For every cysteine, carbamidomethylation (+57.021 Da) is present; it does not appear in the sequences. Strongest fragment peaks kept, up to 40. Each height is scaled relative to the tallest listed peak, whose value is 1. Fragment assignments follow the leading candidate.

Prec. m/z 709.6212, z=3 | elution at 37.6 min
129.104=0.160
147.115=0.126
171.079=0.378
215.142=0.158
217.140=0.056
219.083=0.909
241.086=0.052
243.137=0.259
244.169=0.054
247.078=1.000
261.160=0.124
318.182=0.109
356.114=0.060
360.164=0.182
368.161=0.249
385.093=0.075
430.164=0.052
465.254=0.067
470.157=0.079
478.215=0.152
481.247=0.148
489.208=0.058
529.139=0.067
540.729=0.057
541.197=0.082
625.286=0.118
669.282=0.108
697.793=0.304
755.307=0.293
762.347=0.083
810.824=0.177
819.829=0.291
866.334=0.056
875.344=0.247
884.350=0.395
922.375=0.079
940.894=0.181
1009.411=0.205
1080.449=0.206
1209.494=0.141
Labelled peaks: 147.115 -> y1, 261.160 -> y2, 318.182 -> y3, 478.215 -> y4, 625.286 -> y5, 762.347 -> y6, 922.375 -> y7, 1009.411 -> y8, 1080.449 -> y9, 540.729 -> y9^2, 1209.494 -> y10, 669.282 -> y12^2, 697.793 -> y13^2, 755.307 -> y14^2, 819.829 -> y15^2, 884.350 -> y16^2, 940.894 -> y17^2, 247.078 -> b2, 360.164 -> b3, 489.208 -> b4, 129.104 -> y1-H2O, 810.824 -> y15-H2O^2, 875.344 -> y16-H2O^2, 219.083 -> a2, 215.142 -> int IE-CO, 243.137 -> int IE
Interpretation: DMIEEDGGAEASCHFCGNK (0.99)
Modified residues: only the fixed ones
Molecular formula: C84H127N25O34S3
Mass error: +13.1 ppm
Explained intensity: 81%
Order taken from the database: D1-M2, G8-A9

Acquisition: Digestion of the proteins employed trypsin. The spectra come from Q Exactive HF-X, and fragmentation was by HCD.